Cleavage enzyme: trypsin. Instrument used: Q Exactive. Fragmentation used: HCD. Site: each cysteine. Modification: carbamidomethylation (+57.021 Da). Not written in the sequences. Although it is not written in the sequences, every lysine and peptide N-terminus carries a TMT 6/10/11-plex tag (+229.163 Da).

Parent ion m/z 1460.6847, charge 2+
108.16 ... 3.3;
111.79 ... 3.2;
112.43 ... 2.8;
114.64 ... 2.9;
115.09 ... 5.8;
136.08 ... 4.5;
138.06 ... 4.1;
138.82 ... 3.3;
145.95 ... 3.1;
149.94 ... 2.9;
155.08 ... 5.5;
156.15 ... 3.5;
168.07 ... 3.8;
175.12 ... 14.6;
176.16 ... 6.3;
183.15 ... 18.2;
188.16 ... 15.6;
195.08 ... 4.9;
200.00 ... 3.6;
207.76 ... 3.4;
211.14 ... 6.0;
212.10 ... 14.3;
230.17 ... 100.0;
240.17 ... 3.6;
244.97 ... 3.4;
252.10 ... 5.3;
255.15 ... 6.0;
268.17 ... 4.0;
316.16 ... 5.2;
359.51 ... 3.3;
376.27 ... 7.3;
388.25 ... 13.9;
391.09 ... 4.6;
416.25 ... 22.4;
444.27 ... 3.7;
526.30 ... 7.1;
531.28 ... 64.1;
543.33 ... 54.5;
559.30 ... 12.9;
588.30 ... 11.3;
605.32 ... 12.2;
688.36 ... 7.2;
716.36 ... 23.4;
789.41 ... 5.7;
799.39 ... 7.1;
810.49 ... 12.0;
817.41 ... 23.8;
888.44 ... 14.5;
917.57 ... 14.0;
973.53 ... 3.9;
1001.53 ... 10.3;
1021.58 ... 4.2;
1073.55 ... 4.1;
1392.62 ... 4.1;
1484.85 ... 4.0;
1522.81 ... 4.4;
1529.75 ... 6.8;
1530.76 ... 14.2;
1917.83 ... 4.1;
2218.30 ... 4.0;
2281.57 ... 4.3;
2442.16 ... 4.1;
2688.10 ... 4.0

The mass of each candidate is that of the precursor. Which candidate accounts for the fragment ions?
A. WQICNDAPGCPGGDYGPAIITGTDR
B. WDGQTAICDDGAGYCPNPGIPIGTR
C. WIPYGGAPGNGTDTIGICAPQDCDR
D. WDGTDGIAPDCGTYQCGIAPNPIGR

WDGQTAICDDGAGYCPNPGIPIGTR, choice B.

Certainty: 99%
Fragment ions:
230.17 whole tag
531.28 b2
543.33 y5
817.41 b5
716.36 b4
416.25 b1
183.15 internal-IP-28
175.12 y1
888.44 b6
212.10 internal-PN
388.25 a1
810.49 y8
588.30 b3
1001.53 b7
688.36 a4
526.30 y5-17
799.39 b5-18
1529.75 y15
211.14 internal-IP
789.41 a5
155.08 internal-PG
316.16 y3-17
391.09 internal-CDD
136.08 imm Y
1021.58 y10
268.17 internal-PGI
973.53 a7